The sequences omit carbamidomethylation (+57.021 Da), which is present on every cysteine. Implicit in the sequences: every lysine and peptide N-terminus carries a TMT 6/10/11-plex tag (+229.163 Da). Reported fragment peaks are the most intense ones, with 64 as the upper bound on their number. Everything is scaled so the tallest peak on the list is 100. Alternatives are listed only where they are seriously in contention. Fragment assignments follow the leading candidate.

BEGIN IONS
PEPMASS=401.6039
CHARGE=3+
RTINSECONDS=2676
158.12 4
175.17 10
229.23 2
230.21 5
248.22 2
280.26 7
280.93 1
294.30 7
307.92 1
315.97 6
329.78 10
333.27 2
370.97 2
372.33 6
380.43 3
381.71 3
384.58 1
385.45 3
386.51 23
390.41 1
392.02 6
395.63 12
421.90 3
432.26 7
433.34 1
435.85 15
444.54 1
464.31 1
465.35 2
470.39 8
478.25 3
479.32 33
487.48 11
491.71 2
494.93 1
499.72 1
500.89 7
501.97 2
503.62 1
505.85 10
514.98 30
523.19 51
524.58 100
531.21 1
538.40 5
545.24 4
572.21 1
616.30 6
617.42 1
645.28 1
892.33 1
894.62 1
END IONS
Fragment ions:
b5²⁺ 479.32
b6²⁺ 514.98
b3²⁺ 386.51
b4²⁺ 435.85
parent-H2O³⁺ 395.63
b2²⁺ 329.78
y1 175.17
b6-H2O²⁺ 505.85
b5-H2O²⁺ 470.39
b1²⁺ 294.30
y4 432.26
y6 616.30
y5 545.24
y3 333.27
y4+i 433.34
y6+i 617.42
Possible identities: {"KAIVSAR": 0.99}
Mods: only the fixed ones
Explained intensity: 42%
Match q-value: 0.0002
From protein: FHA domain-interacting nucleolar phosphoprotein (PAPYR_1339, A0ABQ8UUE3)
Residues: 160-166
Species: Paratrimastix pyriformis
Measured neutral mass: 1201.790 Da
Order not shown by the fragments: none

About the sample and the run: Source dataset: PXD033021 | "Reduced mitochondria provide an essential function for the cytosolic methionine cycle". The sample originates from Paratrimastix pyriformis. Experimental condition: material: cells; tmt channels: differential centrifugation subcellular fractions (LOPIT). The protease here was trypsin. Peptides were fragmented with CID and the spectra were recorded on Orbitrap Fusion. Low-resolution MS/MS; allow 0.5 m/z on fragment masses.